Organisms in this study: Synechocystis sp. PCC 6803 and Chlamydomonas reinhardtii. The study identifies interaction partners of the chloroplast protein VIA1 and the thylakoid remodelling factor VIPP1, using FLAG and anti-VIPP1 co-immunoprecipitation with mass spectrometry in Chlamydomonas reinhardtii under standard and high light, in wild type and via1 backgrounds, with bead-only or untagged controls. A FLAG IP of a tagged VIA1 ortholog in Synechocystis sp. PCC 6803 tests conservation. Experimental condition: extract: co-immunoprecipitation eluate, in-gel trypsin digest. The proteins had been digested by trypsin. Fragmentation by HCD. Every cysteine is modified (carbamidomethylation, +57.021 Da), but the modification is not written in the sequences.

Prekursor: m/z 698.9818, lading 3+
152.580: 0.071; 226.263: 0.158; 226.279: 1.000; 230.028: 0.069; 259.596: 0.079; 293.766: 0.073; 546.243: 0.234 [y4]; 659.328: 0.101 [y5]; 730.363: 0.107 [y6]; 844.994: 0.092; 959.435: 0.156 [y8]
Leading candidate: FQM(ox)SVINGDQNDAINCPR
Confidence: 0.60
Runners-up: something unlisted, 0.40
Observed mass: 2093.924 Da